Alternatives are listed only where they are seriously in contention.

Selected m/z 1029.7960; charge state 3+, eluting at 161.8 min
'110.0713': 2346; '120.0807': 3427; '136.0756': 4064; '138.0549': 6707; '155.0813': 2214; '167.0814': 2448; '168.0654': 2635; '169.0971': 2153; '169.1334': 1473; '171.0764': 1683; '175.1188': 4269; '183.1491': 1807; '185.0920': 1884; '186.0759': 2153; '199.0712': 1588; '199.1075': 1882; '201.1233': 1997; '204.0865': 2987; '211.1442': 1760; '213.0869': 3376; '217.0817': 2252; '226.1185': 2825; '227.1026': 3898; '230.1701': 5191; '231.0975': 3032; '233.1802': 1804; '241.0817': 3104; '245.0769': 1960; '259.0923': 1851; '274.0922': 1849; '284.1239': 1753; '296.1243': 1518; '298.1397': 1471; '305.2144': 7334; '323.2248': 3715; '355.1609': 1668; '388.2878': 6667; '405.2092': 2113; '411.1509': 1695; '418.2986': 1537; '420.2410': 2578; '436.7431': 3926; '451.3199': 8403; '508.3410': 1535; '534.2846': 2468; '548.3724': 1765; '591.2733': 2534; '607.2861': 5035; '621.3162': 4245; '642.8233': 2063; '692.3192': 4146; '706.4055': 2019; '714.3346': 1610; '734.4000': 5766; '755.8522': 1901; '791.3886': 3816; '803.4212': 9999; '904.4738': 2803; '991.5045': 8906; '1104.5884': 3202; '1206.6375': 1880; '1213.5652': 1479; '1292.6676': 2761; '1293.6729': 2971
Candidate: [TMTpro]-DNSIS[Phospho]PES[Phospho]DVDTASTISLVTGETER
Confidence in the match: leaning, 70%
Also possible: [TMTpro]-DNSIS[Phospho]PESDVDT[Phospho]ASTISLVTGETER [doubtful, 20%]
From protein: Centrosomal protein of 170 kDa (CEP170, Q5SW79)
Residues: 926-950
Organism: Homo sapiens
Neutral mass: 3086.366 Da
Fragment assignments under the best match: y1+ = 175.12, y3+ = 405.21, y5+ = 591.27, y6+ = 692.32, y7+ = 791.39, y8+ = 904.47, y9+ = 991.50, y10+ = 1104.59, y12+ = 1292.67, b1+ = 420.24, b2+ = 534.28, b3+ = 621.32, b4+ = 734.40, b5-H3PO4+ = 803.42, a4+ = 706.41, whole tag = 305.21, y12+ isotope = 1293.67

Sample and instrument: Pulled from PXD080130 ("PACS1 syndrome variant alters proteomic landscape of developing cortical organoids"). Source organism: Homo sapiens. Experimental condition: material: cortical organoids. The proteins were cleaved with trypsin. Spectra from Orbitrap Fusion Lumos, fragmentation method HCD.